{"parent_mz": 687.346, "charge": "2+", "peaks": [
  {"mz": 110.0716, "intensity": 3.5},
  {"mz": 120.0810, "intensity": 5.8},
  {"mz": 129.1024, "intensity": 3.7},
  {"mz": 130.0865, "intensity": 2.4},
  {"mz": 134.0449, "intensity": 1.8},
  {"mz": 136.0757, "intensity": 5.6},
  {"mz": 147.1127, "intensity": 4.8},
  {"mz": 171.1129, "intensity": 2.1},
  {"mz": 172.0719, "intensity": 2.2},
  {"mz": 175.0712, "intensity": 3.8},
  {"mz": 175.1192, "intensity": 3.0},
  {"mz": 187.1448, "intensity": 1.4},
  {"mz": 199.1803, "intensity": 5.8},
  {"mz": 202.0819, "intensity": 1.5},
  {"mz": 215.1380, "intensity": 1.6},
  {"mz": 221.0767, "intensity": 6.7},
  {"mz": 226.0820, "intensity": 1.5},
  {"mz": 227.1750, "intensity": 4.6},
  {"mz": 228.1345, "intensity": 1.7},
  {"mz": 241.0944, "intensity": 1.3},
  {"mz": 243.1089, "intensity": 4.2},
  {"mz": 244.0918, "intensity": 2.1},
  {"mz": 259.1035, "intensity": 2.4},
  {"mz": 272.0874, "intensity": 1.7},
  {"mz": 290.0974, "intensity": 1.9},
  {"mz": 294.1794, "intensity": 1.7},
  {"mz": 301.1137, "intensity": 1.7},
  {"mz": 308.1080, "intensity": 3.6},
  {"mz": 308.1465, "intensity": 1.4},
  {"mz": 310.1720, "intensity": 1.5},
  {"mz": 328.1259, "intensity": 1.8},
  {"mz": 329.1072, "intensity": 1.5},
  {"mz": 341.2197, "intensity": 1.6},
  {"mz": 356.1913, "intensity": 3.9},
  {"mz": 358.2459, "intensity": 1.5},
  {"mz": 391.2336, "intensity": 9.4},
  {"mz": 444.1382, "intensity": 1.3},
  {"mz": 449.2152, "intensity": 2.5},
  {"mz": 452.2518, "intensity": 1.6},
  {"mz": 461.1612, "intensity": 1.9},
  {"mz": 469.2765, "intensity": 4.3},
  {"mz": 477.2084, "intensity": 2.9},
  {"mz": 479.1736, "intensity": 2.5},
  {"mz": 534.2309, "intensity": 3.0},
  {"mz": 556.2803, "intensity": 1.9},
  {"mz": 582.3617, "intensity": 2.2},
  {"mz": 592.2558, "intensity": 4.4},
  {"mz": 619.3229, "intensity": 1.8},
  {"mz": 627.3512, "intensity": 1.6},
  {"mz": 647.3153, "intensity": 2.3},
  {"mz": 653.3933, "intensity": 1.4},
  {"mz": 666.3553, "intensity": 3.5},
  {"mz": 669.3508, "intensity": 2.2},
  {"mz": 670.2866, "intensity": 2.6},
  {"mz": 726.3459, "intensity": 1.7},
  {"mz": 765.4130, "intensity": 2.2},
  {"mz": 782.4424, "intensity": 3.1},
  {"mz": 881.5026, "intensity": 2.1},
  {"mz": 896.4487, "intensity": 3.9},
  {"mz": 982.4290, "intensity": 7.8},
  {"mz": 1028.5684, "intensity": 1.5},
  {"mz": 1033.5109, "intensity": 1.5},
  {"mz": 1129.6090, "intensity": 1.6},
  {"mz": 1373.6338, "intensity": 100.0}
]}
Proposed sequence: LLNQLAEIGNSSD [99%]
PTMs: none
Molecular formula: C57H96N16O23
Theoretical neutral mass: 1372.6834 Da
Explained intensity: 18%
Backbone bonds with an ion: 10 of 12
Stretches of unproven order: G9-N10
Annotation:
y2 221.0767
a2 199.1803
b2 227.1750
y6 592.2558
b4 469.2765
y3 308.1080
b7 782.4424
y5 479.1736
b7-17 765.4130
b5 582.3617
y5-18 461.1612
y3-18 290.0974
y1 134.0449
b3 341.2197
b4-17 452.2518
b6 653.3933

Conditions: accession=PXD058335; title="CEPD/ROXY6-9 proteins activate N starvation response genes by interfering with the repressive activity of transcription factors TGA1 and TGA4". The sample is from Arabidopsis thaliana. Conditions of this sample: strain: Col-0; material: root; treatment: biotin 150 µM, 1 h; extract: streptavidin pull-down of biotinylated proteins. The proteins underwent trypsin digestion. The mass spectrometer was Q Exactive HF. Multiply charged fragments may be listed at their singly charged m/z, since the data were charge-deconvoluted.